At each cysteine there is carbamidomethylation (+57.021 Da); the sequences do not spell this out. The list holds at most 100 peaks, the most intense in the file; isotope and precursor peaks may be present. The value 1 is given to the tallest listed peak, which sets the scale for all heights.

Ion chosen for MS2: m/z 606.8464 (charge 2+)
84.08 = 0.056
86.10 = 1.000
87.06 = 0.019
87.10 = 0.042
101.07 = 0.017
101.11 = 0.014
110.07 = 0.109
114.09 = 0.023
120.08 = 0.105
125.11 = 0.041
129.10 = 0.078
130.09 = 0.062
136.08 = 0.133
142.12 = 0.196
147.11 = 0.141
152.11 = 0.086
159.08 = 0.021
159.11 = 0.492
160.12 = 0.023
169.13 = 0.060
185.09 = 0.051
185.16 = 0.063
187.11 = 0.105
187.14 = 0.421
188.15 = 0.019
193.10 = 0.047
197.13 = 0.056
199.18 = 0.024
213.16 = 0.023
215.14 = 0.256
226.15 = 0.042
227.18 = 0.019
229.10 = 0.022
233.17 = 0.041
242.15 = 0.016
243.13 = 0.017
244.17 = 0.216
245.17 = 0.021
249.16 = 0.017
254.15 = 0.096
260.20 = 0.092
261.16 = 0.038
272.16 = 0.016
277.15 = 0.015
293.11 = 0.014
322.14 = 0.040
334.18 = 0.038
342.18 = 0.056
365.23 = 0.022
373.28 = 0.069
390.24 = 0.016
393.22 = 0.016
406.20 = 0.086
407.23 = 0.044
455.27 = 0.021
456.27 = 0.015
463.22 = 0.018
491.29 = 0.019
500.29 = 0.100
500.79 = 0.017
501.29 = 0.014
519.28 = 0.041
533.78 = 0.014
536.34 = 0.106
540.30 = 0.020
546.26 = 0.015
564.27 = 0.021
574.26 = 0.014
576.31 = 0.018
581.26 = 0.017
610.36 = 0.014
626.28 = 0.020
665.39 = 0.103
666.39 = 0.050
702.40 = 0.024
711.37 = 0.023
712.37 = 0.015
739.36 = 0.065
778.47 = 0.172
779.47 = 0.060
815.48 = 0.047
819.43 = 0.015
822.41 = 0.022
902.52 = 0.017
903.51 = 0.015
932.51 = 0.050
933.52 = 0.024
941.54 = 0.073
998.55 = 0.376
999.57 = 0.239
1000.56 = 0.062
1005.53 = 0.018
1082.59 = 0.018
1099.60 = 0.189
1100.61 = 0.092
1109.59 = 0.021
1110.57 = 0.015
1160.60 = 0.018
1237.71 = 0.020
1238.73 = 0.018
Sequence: LTGYLEYLIK
Confidence in the match: almost certain
Next best: nothing close
Molecular formula: C59H93N11O16 | Calculated mass: 1211.6802 Da | Precursor mass error: -1.6 ppm | Explained intensity: 64% | Backbone bonds with an ion: 9 of 9 | From protein: Kynureninase (KYNU, Q16719) | Order not fixed by the main ion series: none
Annotation:
  86.10 immonium L/I
  187.14 a2
  998.55 y8
  215.14 b2
  999.57 y8 M+1
  244.17 a3
  1099.60 y9
  778.47 y6
  147.11 y1
  136.08 immonium Y
  536.34 y4
  665.39 y5
  254.15 b3-H2O
  260.20 y2
  1100.61 y9 M+1
  406.20 int YLE
  129.10 y1-H2O
  941.54 y7
  373.28 y3
  130.09 y1-NH3
  779.47 y6 M+1
  197.13 b2-H2O
  84.08 immonium K-NH3
  87.10 immonium L/I M+1
  519.28 int LEYL
  322.14 int TGY
  334.18 int GYL
  199.18 int LI-CO
  822.41 b7-H2O
  245.17 a3 M+1
  159.08 int TG
  227.18 int LI
  188.15 a2 M+1
  463.22 int GYLE
  1082.59 y9-NH3
  243.13 int LE
  249.16 int YL-CO
  272.16 b3
  390.24 int YLI
  277.15 int YL
  101.11 immonium K
  293.11 int EY

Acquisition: The sample comes from Homo sapiens. The sample: run type: fraction series; strain: MHCC97H; material: cells; health: hepatocellular carcinoma; method: Q Exactive, data-dependent LC-MS/MS; fraction: fraction 17. MS/MS fragmentation: HCD.